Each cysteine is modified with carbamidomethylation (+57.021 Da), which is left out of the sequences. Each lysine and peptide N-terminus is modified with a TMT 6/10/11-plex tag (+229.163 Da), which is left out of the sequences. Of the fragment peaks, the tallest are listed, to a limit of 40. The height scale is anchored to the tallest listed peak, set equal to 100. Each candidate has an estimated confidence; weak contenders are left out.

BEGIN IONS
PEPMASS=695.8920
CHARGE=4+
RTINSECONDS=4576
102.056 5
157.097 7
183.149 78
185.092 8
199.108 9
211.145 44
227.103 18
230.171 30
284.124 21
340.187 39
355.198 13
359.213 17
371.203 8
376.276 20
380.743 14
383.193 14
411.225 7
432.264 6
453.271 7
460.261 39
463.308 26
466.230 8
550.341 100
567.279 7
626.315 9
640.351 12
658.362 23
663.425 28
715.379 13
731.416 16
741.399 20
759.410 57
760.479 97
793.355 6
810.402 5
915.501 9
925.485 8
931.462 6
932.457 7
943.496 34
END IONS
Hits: {"ETPTTPSPEGVTAAPLEIPISSK": "probable"}
Modified residues: only the fixed ones; Elemental formula: C118[13C]8H208N26[15N]2O41; Theoretical neutral mass: 2779.5261 Da; Precursor error: +4.6 ppm; Cleavages seen: 10 of 22; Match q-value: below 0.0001; Protein match: Nascent polypeptide-associated complex subunit alpha, muscle-specific form (Naca, P70670); Taxon: Mus musculus
Matched peaks: 376.276 (y1), 463.308 (y2), 550.341 (y3), 663.425 (y4), 760.479 (y5), 380.743 (y5²⁺), 359.213 (b1), 460.261 (b2), 658.362 (b4), 759.410 (b5), 943.496 (b7), 640.351 (b4-H2O), 741.399 (b5-H2O), 925.485 (b7-H2O), 432.264 (a2), 731.416 (a5), 915.501 (a7), 157.097 (GV internal), 183.149 (PL-CO internal), 185.092 (PS internal), 199.108 (TP internal), 211.145 (PL internal), 227.103 (PE internal), 284.124 (PEG internal), 340.187 (PLE internal), 383.193 (TPSP internal), 411.225 (APLE internal), 453.271 (PLEI internal), 567.279 (PSPEGV internal), 102.056 (imm E), 230.171 (cleaved tag)

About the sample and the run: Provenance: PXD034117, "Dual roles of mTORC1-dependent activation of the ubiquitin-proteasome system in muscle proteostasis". The sample is from Mus musculus. Experimental condition: material: skeletal muscle. Digestion protease: trypsin. The instrument in this experiment was Q Exactive HF.